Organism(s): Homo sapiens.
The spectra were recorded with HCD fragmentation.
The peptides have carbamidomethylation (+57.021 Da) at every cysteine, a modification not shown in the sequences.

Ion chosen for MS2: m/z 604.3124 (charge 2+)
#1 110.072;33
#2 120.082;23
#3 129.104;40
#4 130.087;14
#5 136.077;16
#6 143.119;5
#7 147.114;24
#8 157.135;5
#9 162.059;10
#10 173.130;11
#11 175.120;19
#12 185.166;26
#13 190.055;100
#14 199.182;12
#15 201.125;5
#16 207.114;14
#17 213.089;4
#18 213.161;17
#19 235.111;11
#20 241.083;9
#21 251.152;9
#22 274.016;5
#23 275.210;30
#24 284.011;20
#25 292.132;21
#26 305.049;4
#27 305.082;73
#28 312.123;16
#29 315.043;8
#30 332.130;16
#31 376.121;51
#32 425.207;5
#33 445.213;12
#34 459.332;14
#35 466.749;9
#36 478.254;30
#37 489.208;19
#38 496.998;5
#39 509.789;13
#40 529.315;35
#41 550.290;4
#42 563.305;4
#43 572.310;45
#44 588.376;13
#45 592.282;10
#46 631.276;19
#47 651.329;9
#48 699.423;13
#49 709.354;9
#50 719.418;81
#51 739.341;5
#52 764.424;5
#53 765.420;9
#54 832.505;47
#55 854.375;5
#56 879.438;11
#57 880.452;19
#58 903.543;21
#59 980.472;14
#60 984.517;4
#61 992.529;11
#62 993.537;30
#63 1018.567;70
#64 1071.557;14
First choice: (ac)-M(ox)DAIMEAIKK
Confidence: 0.99
Molecular formula: C51H90N12O17S2 | Intensity explained: 57% | Taxon: Homo sapiens | Residues whose order the peaks leave open: A7-I8
Ion assignments:
#1 110.072;33 <none>
#2 120.082;23 <none>
#3 129.104;40 <y1-H2O+>
#4 130.087;14 <y1-NH3+>
#5 136.077;16 <none>
#6 143.119;5 <none>
#7 147.114;24 <y1+>
#8 157.135;5 <none>
#9 162.059;10 <a1+>
#10 173.130;11 <none>
#11 175.120;19 <none>
#12 185.166;26 <none>
#13 190.055;100 <b1+>
#14 199.182;12 <none>
#15 201.125;5 <none>
#16 207.114;14 <none>
#17 213.089;4 <none>
#18 213.161;17 <none>
#19 235.111;11 <none>
#20 241.083;9 <b2-CH4SO+>
#21 251.152;9 <none>
#22 274.016;5 <none>
#23 275.210;30 <y2+>
#24 284.011;20 <none>
#25 292.132;21 <none>
#26 305.049;4 <none>
#27 305.082;73 <b2+>
#28 312.123;16 <b3-CH4SO+>
#29 315.043;8 <none>
#30 332.130;16 <internal MEA>
#31 376.121;51 <b3+>
#32 425.207;5 <b4-CH4SO+>
#33 445.213;12 <internal AIME>
#34 459.332;14 <y4+>
#35 466.749;9 <none>
#36 478.254;30 <none>
#37 489.208;19 <b4+>
#38 496.998;5 <none>
#39 509.789;13 <y9++>
#40 529.315;35 <none>
#41 550.290;4 <none>
#42 563.305;4 <none>
#43 572.310;45 <prec-CH4SO++>
#44 588.376;13 <y5+>
#45 592.282;10 <none>
#46 631.276;19 <none>
#47 651.329;9 <none>
#48 699.423;13 <none>
#49 709.354;9 <none>
#50 719.418;81 <y6+>
#51 739.341;5 <none>
#52 764.424;5 <none>
#53 765.420;9 <none>
#54 832.505;47 <y7+>
#55 854.375;5 <none>
#56 879.438;11 <none>
#57 880.452;19 <none>
#58 903.543;21 <y8+>
#59 980.472;14 <none>
#60 984.517;4 <none>
#61 992.529;11 <none>
#62 993.537;30 <none>
#63 1018.567;70 <y9+>
#64 1071.557;14 <none>